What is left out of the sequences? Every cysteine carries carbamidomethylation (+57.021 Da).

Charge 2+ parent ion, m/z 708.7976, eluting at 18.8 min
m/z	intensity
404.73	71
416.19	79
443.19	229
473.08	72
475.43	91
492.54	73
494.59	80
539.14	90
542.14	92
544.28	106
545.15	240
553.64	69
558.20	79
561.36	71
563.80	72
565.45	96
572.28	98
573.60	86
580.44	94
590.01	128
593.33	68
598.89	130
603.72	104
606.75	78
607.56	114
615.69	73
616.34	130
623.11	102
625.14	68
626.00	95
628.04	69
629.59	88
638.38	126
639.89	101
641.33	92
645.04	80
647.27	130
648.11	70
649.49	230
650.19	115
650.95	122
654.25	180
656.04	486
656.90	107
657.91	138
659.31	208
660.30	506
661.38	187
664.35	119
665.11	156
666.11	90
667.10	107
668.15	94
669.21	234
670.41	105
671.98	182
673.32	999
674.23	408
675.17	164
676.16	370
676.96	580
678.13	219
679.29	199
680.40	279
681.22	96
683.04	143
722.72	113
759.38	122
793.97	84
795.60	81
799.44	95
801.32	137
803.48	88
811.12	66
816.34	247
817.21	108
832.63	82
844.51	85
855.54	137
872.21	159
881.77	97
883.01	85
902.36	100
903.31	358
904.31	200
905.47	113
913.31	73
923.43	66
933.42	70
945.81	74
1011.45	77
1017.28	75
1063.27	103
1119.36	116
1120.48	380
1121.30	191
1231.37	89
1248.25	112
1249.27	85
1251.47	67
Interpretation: APQGCSGVDECAR[Label:13C(6)15N(4)]
Estimated confidence: 0.99
Error: +0.7 ppm
Bonds covered: 9 of 12
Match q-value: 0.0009
Species: Homo sapiens
Precursor neutral mass: 1415.581 Da
Order taken from the database: P2-Q3, C11-R13
Assignments: 416.19 -> y3, 545.15 -> y4, 660.30 -> y5, 661.38 -> y5 13C, 673.32 -> y12²⁺, 759.38 -> y6, 816.34 -> y7, 817.21 -> y7 13C, 872.21 -> b9, 903.31 -> y8, 904.31 -> y8 13C, 1063.27 -> y9, 1120.48 -> y10, 1121.30 -> y10 13C

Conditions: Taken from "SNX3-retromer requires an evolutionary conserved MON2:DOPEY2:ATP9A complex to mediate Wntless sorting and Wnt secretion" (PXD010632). Source organism: Homo sapiens. The sample: strain: RPE-1; material: cell lysate; extract: GFP nanotrap immunoprecipitation; silac channels: GFP (light), GFP-SNX3 (medium), GFP-SNX12 (heavy). Protein cleavage by trypsin. Instrument: LTQ Orbitrap Velos; fragmentation: CID. Fragment masses are of low resolution, good to about 0.5 m/z.